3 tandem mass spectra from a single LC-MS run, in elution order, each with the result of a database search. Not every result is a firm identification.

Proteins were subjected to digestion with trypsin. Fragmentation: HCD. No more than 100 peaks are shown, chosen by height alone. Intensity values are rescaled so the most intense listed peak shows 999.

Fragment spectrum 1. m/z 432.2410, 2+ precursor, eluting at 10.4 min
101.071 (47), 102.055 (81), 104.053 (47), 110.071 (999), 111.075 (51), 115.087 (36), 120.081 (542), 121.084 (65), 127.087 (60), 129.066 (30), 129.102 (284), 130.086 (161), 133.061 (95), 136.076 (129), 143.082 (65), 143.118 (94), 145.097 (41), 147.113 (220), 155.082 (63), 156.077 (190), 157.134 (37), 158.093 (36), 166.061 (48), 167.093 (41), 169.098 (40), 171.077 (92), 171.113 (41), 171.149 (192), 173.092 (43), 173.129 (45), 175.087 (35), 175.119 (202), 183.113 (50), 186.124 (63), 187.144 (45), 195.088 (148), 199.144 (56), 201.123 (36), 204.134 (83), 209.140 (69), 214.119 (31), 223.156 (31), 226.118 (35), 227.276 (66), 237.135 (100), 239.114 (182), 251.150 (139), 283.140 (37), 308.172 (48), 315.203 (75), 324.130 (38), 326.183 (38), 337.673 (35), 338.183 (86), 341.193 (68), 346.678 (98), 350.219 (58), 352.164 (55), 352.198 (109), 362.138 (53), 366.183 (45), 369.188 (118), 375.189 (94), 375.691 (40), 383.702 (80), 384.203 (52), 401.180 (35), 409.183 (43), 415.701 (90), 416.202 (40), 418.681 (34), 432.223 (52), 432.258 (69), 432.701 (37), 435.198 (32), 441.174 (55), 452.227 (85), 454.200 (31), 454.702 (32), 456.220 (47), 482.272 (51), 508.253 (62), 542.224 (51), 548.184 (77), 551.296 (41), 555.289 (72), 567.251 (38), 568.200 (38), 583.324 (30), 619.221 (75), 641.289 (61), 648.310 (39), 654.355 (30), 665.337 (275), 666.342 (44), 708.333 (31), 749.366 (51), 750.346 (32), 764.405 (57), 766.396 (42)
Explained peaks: 665.337: y_5, 175.119: y_1, 171.149: a_2, 136.076: immonium Y, 452.227: y_3, 764.405: y_6, 199.144: b_2, 666.342: y_5 M+1, 551.296: y_4, 648.310: y_5-NH3, 158.093: y_1-NH3, 435.198: y_3-NH3
ID: VVNVYNR
Chance of being right: 0.80
Neutral mass: 862.467 Da

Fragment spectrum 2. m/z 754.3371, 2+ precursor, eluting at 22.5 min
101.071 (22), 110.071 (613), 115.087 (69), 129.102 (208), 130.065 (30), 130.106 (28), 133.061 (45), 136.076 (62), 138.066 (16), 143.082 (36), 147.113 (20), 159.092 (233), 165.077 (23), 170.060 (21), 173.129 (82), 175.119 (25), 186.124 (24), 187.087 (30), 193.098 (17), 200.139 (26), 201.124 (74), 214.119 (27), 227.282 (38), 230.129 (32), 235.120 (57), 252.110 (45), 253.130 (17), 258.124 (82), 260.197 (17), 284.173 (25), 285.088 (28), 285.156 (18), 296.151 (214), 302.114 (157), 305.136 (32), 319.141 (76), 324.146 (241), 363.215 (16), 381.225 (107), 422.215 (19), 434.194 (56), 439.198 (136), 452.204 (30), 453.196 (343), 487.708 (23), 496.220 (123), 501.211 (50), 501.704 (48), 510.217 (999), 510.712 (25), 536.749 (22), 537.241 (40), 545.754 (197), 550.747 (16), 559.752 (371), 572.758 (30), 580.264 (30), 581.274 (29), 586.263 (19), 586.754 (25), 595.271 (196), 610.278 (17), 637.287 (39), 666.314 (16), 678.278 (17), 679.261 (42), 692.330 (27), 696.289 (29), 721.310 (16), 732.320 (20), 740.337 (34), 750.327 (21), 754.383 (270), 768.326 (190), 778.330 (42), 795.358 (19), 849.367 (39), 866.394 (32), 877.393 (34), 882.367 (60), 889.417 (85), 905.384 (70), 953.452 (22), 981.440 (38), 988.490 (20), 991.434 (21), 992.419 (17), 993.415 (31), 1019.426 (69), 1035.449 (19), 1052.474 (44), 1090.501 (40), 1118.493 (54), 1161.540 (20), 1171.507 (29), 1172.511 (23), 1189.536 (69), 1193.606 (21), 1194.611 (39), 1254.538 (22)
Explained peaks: 510.217: b_8²⁺, 110.071: immonium H, 559.752: b_9²⁺, 453.196: b_7²⁺, 324.146: b_2, 159.092: immonium W, 296.151: a_2, 595.271: b_10²⁺, 768.326: b_6, 302.114: y_2-NH3, 258.124: AW internal, 319.141: y_2, 905.384: b_7, 1019.426: b_8, 1189.536: b_10, 434.194: b_3-H2O, 1118.493: b_9, 501.211: b_8-H2O²⁺, 501.704: b_8-NH3²⁺, 252.110: HN internal, 133.061: y_1, 1090.501: a_9, 637.287: b_5, 877.393: a_7, 230.129: AW-CO internal, 452.204: b_3, 580.264: b_4, 214.119: NV internal, 586.754: b_10-NH3²⁺, 186.124: NV-CO internal, 101.071: immonium Q, 991.434: a_8, 1161.540: a_10, 586.263: y_5-NH3, 422.215: HNVA internal, 285.156: NVA internal, 550.747: b_9-H2O²⁺
ID: HWQQGMHNVAWN
Chance of being right: 0.99
Mods: none; Bonds covered: 10 of 11; Neutral mass: 1506.660 Da; Peptide ends: one end was not made by the enzyme

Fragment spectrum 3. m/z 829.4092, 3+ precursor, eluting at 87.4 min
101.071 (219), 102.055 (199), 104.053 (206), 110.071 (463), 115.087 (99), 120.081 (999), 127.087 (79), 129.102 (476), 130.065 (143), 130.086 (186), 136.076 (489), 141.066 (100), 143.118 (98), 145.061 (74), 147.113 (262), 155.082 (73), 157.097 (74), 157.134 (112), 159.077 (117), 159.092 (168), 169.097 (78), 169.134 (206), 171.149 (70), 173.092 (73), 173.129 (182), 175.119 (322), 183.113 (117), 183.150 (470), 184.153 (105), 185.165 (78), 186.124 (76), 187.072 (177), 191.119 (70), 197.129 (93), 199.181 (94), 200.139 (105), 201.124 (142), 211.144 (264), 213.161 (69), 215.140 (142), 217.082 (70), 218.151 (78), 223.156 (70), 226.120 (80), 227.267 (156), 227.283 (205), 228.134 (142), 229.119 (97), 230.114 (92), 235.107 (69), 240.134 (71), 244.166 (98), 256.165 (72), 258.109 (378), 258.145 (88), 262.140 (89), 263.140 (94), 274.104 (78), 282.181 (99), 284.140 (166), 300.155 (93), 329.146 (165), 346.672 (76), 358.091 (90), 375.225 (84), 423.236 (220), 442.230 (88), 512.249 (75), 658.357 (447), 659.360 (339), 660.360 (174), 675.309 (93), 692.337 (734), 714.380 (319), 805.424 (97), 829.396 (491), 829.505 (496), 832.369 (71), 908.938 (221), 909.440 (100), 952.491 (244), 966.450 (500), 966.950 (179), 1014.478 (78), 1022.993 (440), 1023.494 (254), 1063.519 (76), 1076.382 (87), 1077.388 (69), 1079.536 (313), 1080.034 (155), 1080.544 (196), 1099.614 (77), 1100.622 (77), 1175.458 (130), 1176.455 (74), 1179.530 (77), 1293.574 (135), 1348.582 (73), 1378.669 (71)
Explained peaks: 120.081: immonium F, 692.337: y_6, 966.450: y_16²⁺, 1022.993: y_17²⁺, 258.109: b_3, 175.119: y_1, 1079.536: y_18²⁺, 1023.494: y_17²⁺ M+1, 952.491: y_8, 908.938: y_15²⁺, 423.236: y_3, 101.071: immonium Q, 104.053: immonium M, 1080.544: y_18²⁺ M+2, 966.950: y_16²⁺ M+1, 187.072: b_2, 329.146: b_4, 1080.034: y_18²⁺ M+1, 1293.574: b_12, 159.077: a_2, 909.440: y_15²⁺ M+1, 805.424: y_7, 675.309: y_6-NH3, 230.114: a_3, 442.230: b_5, 1014.478: y_17-NH3²⁺, 1179.530: b_11, 346.672: y_6²⁺, 1063.519: y_9-NH3, 256.165: AAL internal
ID: ADAALLDEMINNIQFIPGDFTR + a sodium ion in place of a proton (+21.982 Da) (site open)
Chance of being right: 0.90
Neutral mass: 2485.206 Da